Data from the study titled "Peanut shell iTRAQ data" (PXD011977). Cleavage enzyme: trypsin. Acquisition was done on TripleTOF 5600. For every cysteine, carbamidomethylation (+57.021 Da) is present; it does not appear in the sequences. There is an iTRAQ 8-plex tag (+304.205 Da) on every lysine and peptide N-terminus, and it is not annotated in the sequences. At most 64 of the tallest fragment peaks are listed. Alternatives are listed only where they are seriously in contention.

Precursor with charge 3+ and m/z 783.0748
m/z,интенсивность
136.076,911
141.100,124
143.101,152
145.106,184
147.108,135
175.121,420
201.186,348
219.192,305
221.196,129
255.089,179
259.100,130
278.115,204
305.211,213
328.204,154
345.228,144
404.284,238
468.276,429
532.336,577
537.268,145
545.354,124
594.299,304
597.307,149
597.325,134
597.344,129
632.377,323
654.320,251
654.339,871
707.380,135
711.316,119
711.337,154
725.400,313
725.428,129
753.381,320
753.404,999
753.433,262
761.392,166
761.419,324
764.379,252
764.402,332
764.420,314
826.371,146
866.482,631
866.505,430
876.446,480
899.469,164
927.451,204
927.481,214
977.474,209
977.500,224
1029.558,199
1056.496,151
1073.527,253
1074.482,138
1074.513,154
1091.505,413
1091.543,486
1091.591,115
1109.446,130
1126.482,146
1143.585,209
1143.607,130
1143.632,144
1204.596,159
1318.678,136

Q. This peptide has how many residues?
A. 18 amino acid residues.

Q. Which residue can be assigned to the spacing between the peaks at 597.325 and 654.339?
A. Gap 57.014: glycine (G), residue mass 57.021.

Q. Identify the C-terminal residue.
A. Arginine (R).

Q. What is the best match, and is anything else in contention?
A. YEGVLYNINTDESSIGLR
Assignment confidence: almost certain, 99%

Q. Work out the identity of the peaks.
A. 136.076 is imm. Y, 175.121 is y1, 278.115 is int(YN), 328.204 is y3-17, 345.228 is y3, 468.276 is b1, 537.268 is y10-18^2, 545.354 is y5, 594.299 is y11-17^2, 597.325 is b2, 632.377 is y6, 654.339 is b3, 753.404 is b4, 761.419 is y7, 866.482 is b5, 876.446 is y8, 977.500 is y9, 1029.558 is b6, 1073.527 is y10-18, 1074.513 is y10-17, 1091.543 is y10, 1143.607 is b7, 1204.596 is y11, 1318.678 is y12